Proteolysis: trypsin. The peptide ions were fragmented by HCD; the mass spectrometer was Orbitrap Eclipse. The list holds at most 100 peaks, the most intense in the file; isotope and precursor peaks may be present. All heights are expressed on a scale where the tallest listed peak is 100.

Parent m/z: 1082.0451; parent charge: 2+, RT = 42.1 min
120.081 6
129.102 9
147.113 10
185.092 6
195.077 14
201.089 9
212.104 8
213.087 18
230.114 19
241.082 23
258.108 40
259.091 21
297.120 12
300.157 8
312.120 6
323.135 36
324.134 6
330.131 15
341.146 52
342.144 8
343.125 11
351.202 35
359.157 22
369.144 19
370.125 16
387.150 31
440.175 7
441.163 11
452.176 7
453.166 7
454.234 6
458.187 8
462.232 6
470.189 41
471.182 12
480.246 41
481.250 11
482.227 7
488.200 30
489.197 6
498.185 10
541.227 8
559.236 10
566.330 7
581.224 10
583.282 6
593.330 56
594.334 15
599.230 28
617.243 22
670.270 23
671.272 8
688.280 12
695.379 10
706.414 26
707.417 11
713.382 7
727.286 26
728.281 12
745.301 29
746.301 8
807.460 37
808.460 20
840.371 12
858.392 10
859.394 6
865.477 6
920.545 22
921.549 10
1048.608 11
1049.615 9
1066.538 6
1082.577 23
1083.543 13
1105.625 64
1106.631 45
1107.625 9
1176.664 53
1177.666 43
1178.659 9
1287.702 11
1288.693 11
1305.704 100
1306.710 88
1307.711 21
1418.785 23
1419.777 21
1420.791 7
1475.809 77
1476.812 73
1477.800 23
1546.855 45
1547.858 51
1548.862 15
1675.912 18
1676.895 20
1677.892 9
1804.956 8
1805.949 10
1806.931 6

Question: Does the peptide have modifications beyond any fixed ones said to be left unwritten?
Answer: No reportable modification.

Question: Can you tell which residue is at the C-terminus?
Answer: Lysine, K.

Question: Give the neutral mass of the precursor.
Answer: The expression (m/z − 1.00728) × 2 evaluates to 2162.076 Da.

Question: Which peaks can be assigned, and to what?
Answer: 120.081 -> immonium F; 129.102 -> y_1-H2O; 147.113 -> y_1; 201.089 -> internal EA; 212.104 -> internal TQ-H2O; 213.087 -> b_2-H2O; 230.114 -> internal TQ; 241.082 -> internal EE-H2O; 258.108 -> internal QE; 259.091 -> internal EE; 300.157 -> internal GIE; 312.120 -> internal EEA-H2O; 330.131 -> internal EEA; 341.146 -> b_3-H2O; 351.202 -> y_3; 359.157 -> b_3; 369.144 -> internal QEE-H2O; 387.150 -> internal QEE; 458.187 -> internal QEEA; 462.232 -> y_4-H2O; 470.189 -> b_4-H2O; 480.246 -> y_4; 481.250 -> y_4 iso1; 488.200 -> b_4; 593.330 -> y_5; 594.334 -> y_5 iso1; 599.230 -> b_5-H2O; 617.243 -> b_5; 670.270 -> b_6-H2O; 671.272 -> b_6-H2O iso1; 688.280 -> b_6; 706.414 -> y_6; 707.417 -> y_6 iso1; 727.286 -> b_7-H2O; 745.301 -> b_7; 746.301 -> b_7 iso1; 807.460 -> y_7; 808.460 -> y_7 iso1; 840.371 -> b_8-H2O; 858.392 -> b_8; 859.394 -> b_8 iso1; 920.545 -> y_8; 921.549 -> y_8 iso1; 1048.608 -> y_9; 1049.615 -> y_9 iso1; 1105.625 -> y_10; 1106.631 -> y_10 iso1; 1107.625 -> y_10 iso2; 1176.664 -> y_11; 1177.666 -> y_11 iso1; 1287.702 -> y_12-H2O; 1288.693 -> y_12-NH3; 1305.704 -> y_12; 1306.710 -> y_12 iso1; 1307.711 -> y_12 iso2; 1418.785 -> y_13; 1419.777 -> y_13 iso1; 1420.791 -> y_13 iso2; 1475.809 -> y_14; 1476.812 -> y_14 iso1; 1546.855 -> y_15; 1547.858 -> y_15 iso1; 1548.862 -> y_15 iso2; 1675.912 -> y_16; 1804.956 -> y_17; 1805.949 -> y_17 iso1

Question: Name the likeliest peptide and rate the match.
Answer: ETQEEAGIEAGQLTIIEGFK
Confidence in the match: 98%

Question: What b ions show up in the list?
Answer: b3, b4, b5, b6, b7 and b8.

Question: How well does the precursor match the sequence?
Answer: Theory gives m/z 1082.0444; the error is then +0.6 ppm.

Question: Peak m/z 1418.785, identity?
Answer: The ion observed at m/z 1418.785 is y_13. It represents the last 13 residues (IEAGQLTIIEGFK), charge 1+.